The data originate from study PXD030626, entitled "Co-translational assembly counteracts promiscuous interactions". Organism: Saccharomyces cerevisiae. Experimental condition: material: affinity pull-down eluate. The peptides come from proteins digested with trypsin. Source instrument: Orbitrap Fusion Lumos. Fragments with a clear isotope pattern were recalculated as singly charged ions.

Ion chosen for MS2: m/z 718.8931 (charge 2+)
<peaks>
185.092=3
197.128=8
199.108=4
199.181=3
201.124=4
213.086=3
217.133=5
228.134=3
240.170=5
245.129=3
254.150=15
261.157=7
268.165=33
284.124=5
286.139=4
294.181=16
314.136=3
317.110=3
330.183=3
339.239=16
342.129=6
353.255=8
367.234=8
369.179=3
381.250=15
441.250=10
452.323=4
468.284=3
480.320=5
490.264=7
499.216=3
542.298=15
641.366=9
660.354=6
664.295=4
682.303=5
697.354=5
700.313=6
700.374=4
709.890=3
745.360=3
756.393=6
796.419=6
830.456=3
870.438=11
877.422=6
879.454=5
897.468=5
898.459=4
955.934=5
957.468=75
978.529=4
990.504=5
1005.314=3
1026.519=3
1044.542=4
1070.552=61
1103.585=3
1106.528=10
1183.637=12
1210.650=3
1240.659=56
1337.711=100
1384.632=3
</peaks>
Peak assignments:
b2: 197.128
int(LS): 201.124
b3: 254.150
int(PGL): 268.165
y2: 294.181
int(SND): 317.110
a4: 339.239
b4: 367.234
int(PGLL): 381.250
y3: 441.250
a5: 452.323
int(PGLLS): 468.284
b5: 480.320
y4: 542.298
y5: 641.366
y12-H2O²⁺: 660.354
precursor-H2O²⁺: 709.890
y6: 756.393
b8: 796.419
y7: 870.438
y8: 957.468
b10-H2O: 978.529
y9: 1070.552
y10: 1183.637
y11: 1240.659
y12: 1337.711
Putative peptide: VPGLLSNDVTFFK
Confidence: very high
Could also be: none
Molecular formula: C68H105N15O19 | Monoisotopic mass: 1435.7711 Da | Precursor mass error: +0.4 ppm | Matched intensity: 75% | Backbone bonds with an ion: 11 of 12 | Source protein: Nucleoporin NUP100/NSP100 (NUP100, Q02629)